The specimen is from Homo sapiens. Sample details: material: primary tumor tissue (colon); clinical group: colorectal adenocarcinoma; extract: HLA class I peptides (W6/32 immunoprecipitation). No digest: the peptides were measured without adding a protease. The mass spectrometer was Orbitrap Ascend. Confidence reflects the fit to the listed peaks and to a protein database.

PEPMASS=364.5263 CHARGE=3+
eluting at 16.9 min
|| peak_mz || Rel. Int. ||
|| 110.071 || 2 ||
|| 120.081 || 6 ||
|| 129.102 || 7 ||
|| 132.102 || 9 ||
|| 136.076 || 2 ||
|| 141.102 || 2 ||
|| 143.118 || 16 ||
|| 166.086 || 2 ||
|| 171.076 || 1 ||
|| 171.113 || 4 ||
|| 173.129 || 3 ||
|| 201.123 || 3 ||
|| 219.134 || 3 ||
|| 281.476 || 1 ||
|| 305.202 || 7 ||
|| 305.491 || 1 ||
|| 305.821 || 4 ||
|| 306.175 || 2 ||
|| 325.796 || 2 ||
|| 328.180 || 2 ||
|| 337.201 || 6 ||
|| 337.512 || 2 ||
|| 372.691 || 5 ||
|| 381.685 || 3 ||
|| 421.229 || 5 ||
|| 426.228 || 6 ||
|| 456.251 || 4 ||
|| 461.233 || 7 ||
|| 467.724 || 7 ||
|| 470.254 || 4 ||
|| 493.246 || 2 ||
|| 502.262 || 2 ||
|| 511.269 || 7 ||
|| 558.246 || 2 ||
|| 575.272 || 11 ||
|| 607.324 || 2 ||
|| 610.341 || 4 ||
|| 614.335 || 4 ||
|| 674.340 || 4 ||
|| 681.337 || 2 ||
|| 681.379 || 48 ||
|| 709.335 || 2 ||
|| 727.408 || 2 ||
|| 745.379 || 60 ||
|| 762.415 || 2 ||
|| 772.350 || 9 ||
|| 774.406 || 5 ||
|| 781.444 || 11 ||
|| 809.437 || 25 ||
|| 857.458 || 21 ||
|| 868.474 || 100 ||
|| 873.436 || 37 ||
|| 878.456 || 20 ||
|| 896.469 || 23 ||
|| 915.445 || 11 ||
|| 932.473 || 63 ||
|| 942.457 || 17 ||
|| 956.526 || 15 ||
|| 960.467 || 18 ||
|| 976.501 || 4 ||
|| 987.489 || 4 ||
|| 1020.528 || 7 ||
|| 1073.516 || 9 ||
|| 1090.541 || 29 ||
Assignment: AVM[+15.9949]RRDQSL - 0.99
Modifications: oxidation on M3 | Formula: C43H78N16O15S | Calculated mass: 1090.5553 Da | Explained intensity: 55% | Cleavages seen: 5 of 8 | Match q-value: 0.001 | Measured neutral mass: 1090.557 Da
Peak identities:
y1: 132.102
a2: 143.118
b2: 171.113
y2-H2O: 201.123
y2: 219.134
y7^2: 461.233
M[+15.9949]RRD internal: 575.272
b6-CH4SO: 681.379
b6: 745.379
b7-CH4SO: 809.437
y7-CH4SO: 857.458
b7: 873.436
b8-CH4SO: 896.469
a8: 932.473
b8-H2O: 942.457
y8-CH4SO: 956.526
b8: 960.467
y8: 1020.528